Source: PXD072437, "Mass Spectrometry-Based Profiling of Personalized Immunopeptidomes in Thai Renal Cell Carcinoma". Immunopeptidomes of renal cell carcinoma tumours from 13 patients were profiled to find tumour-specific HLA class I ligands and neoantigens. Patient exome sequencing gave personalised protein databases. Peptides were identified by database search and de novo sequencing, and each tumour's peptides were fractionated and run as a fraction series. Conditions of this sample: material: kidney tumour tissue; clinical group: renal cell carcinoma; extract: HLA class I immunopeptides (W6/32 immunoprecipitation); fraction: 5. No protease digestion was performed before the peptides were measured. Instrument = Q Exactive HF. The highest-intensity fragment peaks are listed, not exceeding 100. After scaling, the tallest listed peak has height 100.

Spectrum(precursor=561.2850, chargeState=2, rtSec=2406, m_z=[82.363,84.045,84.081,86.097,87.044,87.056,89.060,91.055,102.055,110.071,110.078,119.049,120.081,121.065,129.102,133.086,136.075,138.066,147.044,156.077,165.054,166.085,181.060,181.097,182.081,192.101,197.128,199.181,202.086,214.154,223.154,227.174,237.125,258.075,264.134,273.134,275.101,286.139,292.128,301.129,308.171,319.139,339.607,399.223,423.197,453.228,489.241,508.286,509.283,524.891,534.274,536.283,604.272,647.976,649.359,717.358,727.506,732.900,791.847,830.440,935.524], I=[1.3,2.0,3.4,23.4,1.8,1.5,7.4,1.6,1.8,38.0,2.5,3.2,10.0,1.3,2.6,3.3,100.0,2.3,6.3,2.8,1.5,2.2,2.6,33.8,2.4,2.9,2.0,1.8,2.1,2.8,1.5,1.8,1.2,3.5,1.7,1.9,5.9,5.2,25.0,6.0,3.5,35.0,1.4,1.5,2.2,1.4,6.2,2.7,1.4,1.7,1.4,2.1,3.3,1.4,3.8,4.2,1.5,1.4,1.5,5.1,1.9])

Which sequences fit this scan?
YQILDGIHY
Reliability: 0.99

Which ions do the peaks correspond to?
y1 +Y 182.08
y2 +H 319.14
y4 +GI 489.24
y5 +D 604.27
y6 +L 717.36
y7 +I 830.44
b2 +YQ 292.13
y2-H2O 301.13
b2-NH3 275.10
a2 264.13
IL-CO internal 199.18
IL internal 227.17
LDG internal 286.14
GIH internal 308.17
ILDG internal 399.22
DGIH internal 423.20
immonium Q-NH3 84.05
immonium L/I 86.10
immonium H 110.07
immonium Y 136.08